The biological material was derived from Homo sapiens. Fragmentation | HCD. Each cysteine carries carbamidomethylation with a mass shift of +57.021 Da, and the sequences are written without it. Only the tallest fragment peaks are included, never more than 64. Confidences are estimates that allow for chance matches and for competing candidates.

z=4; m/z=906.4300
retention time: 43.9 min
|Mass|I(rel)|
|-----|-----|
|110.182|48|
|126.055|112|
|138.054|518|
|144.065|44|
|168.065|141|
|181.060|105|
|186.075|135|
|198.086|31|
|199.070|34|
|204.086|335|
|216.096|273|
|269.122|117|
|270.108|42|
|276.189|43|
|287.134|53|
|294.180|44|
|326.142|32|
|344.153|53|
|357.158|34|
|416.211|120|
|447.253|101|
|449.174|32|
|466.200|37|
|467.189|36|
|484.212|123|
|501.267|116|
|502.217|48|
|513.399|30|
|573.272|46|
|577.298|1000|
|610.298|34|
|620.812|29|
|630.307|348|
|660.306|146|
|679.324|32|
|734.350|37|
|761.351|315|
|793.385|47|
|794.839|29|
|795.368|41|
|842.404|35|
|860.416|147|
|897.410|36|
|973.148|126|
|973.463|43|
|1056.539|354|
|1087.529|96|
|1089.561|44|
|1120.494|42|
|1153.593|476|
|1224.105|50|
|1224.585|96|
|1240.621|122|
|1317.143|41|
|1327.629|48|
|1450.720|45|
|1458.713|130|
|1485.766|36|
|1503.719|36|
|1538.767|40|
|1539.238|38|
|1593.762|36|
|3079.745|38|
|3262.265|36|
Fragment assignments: 573.272 [y5] | 660.306 [y6 +S] | 761.351 [y7 +T] | 860.416 [y8 +V] | 1056.539 [y10 +PV] | 1153.593 [y11 +P] | 577.298 [y11 2+] | 1240.621 [y12 +S] | 620.812 [y12 2+] | 1224.105 [y25 2+] | 1458.713 [y30 2+] | 842.404 [y8-H2O] | 734.350 [y15-H2O 2+] | 198.086 [internal SQ-H2O] | 216.096 [internal SQ] | 269.122 [internal QGT-H2O] | 287.134 [internal QGT] | 294.180 [internal PPV] | 326.142 [internal SQQ-H2O] | 344.153 [internal SQQ] | 357.158 [internal PGMA] | 416.211 [internal KSEA]
Peptide call: [+42.0106]-YSQQGTPGMALGSMGSVVKSEASSSPPVVTSSSHSR
Confidence: 0.90
Runners-up: none
Modifications: acetylation on the N-terminus
Calculated mass: 3621.7039 Da
Matched intensity: 51%
Protein: Transcription factor SOX-2 (SOX2, P48431)